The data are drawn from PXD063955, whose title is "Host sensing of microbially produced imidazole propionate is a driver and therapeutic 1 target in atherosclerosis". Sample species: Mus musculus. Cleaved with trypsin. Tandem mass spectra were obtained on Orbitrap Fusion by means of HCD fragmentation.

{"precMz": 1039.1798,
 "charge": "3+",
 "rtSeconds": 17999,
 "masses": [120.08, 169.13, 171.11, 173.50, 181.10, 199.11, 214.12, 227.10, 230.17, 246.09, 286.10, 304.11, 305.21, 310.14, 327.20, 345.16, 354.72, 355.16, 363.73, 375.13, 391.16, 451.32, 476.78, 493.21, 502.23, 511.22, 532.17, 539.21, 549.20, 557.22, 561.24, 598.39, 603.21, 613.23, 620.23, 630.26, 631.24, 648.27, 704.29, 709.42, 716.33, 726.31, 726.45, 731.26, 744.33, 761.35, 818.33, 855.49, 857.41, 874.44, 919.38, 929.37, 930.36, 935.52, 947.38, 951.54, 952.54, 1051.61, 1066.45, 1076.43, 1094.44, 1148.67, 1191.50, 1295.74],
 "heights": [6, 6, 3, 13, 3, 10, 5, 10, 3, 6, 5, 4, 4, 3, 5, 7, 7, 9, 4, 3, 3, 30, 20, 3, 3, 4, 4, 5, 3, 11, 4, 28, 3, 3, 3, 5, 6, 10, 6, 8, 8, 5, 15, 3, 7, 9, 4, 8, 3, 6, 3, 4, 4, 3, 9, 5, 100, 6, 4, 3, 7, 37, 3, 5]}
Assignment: SSEMNVLIPTEGGDFNEFPVPEQFK(tmtpro) (almost certain)
PTMs: a TMTpro tag on K25
Molecular formula: C134[13C]7H212N30[15N]2O45S
Theoretical neutral mass: 3114.5181 Da
Error: -0.2 ppm
Intensity explained: 77%
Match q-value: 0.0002
Species: Mus musculus
Assignments: 451.32: y1, 598.39: y2, 726.45: y3, 363.73: y3^2, 855.49: y4, 952.54: y5, 476.78: y5^2, 1051.61: y6, 1148.67: y7, 1295.74: y8, 304.11: b3, 549.20: b5, 648.27: b6, 761.35: b7, 874.44: b8, 709.42: y3-NH3, 935.52: y5-NH3, 286.10: b3-H2O, 532.17: b5-NH3, 630.26: b6-H2O, 631.24: b6-NH3, 744.33: b7-NH3, 857.41: b8-NH3, 171.11: internal PT-CO, 181.10: internal PT-H2O, 199.11: internal PT, 214.12: internal NV, 227.10: internal PE, 246.09: internal MN, 327.20: internal NVL, 345.16: internal MNV, 355.16: internal PEQ, 375.13: internal EMN, 391.16: internal FNE, 502.23: internal PEQF, 557.22: internal PTEGGD, 120.08: immonium F, 305.21: cleaved tag